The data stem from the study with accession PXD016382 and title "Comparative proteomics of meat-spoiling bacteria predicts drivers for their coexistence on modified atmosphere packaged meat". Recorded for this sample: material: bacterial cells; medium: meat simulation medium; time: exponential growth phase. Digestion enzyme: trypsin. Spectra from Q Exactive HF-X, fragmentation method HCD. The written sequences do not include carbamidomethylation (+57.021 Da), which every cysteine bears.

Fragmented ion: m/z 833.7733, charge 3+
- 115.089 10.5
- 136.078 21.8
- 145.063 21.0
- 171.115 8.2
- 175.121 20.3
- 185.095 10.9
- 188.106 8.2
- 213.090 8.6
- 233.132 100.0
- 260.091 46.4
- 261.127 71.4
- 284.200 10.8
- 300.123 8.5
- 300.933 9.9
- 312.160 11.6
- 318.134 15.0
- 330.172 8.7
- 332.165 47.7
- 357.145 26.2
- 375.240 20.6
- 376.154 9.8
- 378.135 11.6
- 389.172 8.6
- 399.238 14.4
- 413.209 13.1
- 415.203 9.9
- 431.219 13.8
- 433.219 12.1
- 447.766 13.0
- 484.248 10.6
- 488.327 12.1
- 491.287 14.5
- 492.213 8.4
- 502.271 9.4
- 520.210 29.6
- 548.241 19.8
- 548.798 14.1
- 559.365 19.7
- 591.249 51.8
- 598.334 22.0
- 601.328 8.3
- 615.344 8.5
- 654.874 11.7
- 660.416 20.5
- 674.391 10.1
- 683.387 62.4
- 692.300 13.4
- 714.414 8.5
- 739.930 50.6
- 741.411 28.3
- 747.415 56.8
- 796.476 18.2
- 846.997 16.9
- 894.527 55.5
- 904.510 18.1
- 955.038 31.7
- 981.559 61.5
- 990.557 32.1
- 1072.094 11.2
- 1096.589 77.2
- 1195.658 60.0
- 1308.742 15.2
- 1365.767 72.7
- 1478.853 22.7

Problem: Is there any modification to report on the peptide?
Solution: No modifications to list.

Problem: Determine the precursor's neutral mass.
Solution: The expression (m/z − 1.00728) × 3 evaluates to 2498.298 Da.

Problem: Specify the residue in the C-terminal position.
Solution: Arginine, R.

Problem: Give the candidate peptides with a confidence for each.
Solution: SGDPYATDTLLGLVDSPHTALSLR (confident, 99%)

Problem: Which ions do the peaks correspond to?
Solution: 136.078 immonium Y | 145.063 b2 | 171.115 internal LG | 175.121 y1 | 185.095 internal SP | 213.090 internal DP | 233.132 internal PY-28 | 260.091 b3 | 261.127 internal PY | 284.200 internal LLG | 300.123 internal DSP | 312.160 internal DTL-18 | 318.134 internal TDT | 330.172 internal DTL | 332.165 internal PYA | 357.145 b4 | 375.240 y3 | 376.154 internal DPY | 389.172 internal ATDT | 399.238 y7(2+) | 431.219 internal TDTL | 447.766 y8(2+) | 488.327 y4 | 491.287 y9(2+) | 492.213 a5 | 520.210 b5 | 548.241 internal PYATD | 548.798 y10(2+) | 559.365 y5 | 591.249 b6 | 598.334 y11(2+) | 654.874 y12(2+) | 660.416 y6 | 683.387 y13(2+) | 692.300 b7 | 739.930 y14(2+) | 747.415 y21(3+) | 796.476 y15(2+) | 846.997 y16(2+) | 894.527 y8 | 904.510 y17(2+) | 955.038 y18(2+) | 981.559 y9 | 990.557 y19(2+) | 1072.094 y20(2+) | 1096.589 y10 | 1195.658 y11 | 1308.742 y12 | 1365.767 y13 | 1478.853 y14